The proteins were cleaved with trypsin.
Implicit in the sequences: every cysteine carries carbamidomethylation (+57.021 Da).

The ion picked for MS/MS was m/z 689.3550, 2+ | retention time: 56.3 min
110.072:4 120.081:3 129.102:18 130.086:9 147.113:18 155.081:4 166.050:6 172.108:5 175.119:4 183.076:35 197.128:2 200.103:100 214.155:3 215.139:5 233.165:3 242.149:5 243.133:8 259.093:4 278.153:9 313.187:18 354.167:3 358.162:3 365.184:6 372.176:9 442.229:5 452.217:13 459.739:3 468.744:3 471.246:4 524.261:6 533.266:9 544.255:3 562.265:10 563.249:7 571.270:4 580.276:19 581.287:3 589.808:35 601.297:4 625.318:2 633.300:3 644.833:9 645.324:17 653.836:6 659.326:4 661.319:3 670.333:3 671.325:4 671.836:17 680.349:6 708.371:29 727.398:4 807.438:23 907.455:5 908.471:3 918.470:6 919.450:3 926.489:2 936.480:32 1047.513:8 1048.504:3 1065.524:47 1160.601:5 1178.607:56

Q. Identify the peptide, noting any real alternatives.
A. AQLEEVKQSSMK
Confidence: near certain, 99%

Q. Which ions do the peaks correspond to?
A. y1 (147.113), y2 (278.153), y3 (365.184), y4 (452.217), y5 (580.276), y6 (708.371), y7 (807.438), y8 (936.480), y8++ (468.744), y9 (1065.524), y9++ (533.266), y10 (1178.607), y10++ (589.808), y11++ (653.836), b2 (200.103), b3 (313.187), b4 (442.229), b5 (571.270), b8 (926.489), y1-H2O (129.102), y1-NH3 (130.086), y5-H2O (562.265), y5-NH3 (563.249), y8-H2O (918.470), y8-NH3 (919.450), y8-H2O++ (459.739), y9-H2O (1047.513), y9-NH3 (1048.504), y9-H2O++ (524.261), y10-H2O (1160.601), y11-H2O++ (644.833), y11-NH3++ (645.324), b2-NH3 (183.076), a2 (172.108), prec-H2O++ (680.349), internal QL-CO (214.155), internal LE-CO (215.139), internal QL (242.149), internal LE (243.133), internal EE (259.093), internal LEE-H2O (354.167), internal EEV (358.162), internal LEE (372.176), internal LEEV (471.246)

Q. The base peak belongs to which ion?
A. m/z 200.103 = b2; the first 2 residues (AQ), charge 1+.